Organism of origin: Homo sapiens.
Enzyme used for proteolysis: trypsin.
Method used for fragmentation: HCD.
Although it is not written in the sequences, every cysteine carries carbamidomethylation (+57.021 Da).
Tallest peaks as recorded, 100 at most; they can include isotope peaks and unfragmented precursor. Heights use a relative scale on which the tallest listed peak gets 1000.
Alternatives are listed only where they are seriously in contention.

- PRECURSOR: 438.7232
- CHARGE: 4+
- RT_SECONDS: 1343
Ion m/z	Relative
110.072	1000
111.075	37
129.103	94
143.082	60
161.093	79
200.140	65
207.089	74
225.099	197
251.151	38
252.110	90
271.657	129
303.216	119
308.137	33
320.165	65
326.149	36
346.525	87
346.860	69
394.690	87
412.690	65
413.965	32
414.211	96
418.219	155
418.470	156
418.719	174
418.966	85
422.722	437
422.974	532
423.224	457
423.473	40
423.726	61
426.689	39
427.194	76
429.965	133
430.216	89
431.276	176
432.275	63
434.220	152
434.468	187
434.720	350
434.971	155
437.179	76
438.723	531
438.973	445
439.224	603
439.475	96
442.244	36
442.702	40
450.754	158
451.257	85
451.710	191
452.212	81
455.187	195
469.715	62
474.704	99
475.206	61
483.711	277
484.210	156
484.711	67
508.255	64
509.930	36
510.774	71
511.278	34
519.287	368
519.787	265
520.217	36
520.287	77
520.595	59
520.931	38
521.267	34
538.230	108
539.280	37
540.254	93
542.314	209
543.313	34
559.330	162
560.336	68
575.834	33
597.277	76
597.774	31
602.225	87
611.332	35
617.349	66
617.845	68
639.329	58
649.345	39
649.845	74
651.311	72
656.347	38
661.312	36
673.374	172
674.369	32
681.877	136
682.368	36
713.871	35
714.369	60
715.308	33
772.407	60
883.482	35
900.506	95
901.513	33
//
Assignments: 303.22 [y2]; 431.28 [y3]; 559.33 [y4]; 673.37 [y5]; 900.51 [y7]; 450.75 [y7^2+]; 519.29 [y8^2+]; 346.53 [y8^3+]; 575.83 [y9^2+]; 649.35 [y10^2+]; 713.87 [y11^2+]; 509.93 [y12^3+]; 225.10 [b2]; 326.15 [b3]; 455.19 [b4]; 602.23 [b5]; 715.31 [b6]; 426.69 [b7^2+]; 483.71 [b8^2+]; 540.25 [b9^2+]; 597.28 [b10^2+]; 661.31 [b11^2+]; 129.10 [y1-H2O]; 542.31 [y4-NH3]; 271.66 [y4-NH3^2+]; 656.35 [y5-NH3]; 883.48 [y7-NH3]; 442.24 [y7-NH3^2+]; 510.77 [y8-NH3^2+]; 617.35 [y10-CH4SO^2+]; 207.09 [b2-H2O]; 308.14 [b3-H2O]; 538.23 [b5-CH4SO]; 651.31 [b6-CH4SO]; 474.70 [b8-H2O^2+]; 427.19 [a4]; 422.72 [p-CH4SO^4+]; 434.22 [p-H2O^4+]; 434.47 [p-NH3^4+]; 438.72 [p^4+]; 251.15 [internal LH]; 252.11 [internal HN]; 110.07 [imm. H]; 111.08 [imm. H isotope]; 346.86 [y8^3+ isotope]; 422.97 [p-CH4SO^4+ isotope]; 423.22 [p-CH4SO^4+ 2nd isotope]; 423.47 [p-CH4SO^4+ 3rd isotope]; 434.72 [p-NH3^4+ isotope]; 434.97 [p-NH3^4+ 2nd isotope]; 438.97 [p^4+ isotope]; 439.22 [p^4+ 2nd isotope]; 439.48 [p^4+ 3rd isotope]; 451.26 [y7^2+ isotope]; 475.21 [b8-H2O^2+ isotope]; 484.21 [b8^2+ isotope]; 484.71 [b8^2+ 2nd isotope]; 511.28 [y8-NH3^2+ isotope]; 519.79 [y8^2+ isotope]; 520.29 [y8^2+ 2nd isotope]; 543.31 [y4-NH3 isotope]; 560.34 [y4 isotope]; 597.77 [b10^2+ isotope]; 617.85 [y10-CH4SO^2+ isotope]; 901.51 [y7 isotope]
Possible peptides:
* HSTEM(ox)LHNLNQQRK | 0.99
Chemical formula: C71H118N26O24S
Explained intensity: 79%
Backbone bonds with an ion: 11 of 13
From protein: POZ-, AT hook-, and zinc finger-containing protein 1 (PATZ1, Q9HBE1)
Organism: Homo sapiens
Neutral mass: 1750.864 Da
Residues the ladder does not order: H1-S2, R13-K14